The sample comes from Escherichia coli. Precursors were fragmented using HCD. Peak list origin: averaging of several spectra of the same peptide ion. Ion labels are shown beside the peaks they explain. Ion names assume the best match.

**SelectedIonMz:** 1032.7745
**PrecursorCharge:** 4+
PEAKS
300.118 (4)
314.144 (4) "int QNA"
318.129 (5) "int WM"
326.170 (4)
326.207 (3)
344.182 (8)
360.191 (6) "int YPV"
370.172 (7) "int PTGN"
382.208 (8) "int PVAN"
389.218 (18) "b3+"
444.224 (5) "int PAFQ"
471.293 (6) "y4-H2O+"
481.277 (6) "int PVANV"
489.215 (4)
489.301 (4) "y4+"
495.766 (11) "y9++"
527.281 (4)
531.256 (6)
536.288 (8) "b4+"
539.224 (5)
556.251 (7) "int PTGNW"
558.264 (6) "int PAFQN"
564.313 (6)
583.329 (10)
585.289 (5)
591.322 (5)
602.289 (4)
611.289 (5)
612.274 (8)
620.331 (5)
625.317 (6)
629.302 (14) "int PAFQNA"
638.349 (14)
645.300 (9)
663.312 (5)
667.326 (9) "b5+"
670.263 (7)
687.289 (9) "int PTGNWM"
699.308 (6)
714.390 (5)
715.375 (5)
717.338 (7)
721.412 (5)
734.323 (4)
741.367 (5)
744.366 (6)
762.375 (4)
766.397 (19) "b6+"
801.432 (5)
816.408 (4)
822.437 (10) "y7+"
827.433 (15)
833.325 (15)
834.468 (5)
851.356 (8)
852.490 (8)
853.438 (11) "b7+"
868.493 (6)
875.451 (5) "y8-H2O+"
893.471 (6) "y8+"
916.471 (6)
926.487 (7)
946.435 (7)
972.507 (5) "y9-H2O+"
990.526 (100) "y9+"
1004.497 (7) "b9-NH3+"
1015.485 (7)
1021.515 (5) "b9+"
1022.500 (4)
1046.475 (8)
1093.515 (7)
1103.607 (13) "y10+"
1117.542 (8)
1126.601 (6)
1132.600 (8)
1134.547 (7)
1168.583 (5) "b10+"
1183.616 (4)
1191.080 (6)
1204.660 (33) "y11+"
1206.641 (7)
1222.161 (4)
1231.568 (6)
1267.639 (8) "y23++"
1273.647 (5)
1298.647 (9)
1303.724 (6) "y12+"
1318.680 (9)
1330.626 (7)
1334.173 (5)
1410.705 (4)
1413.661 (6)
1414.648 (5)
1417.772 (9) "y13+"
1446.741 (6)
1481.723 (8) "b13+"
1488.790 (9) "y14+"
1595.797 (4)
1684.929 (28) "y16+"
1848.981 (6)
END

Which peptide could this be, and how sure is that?
FLQFMVSPAFQNAIPTGNWMYPVANVTLPAGFEQLTK, 99%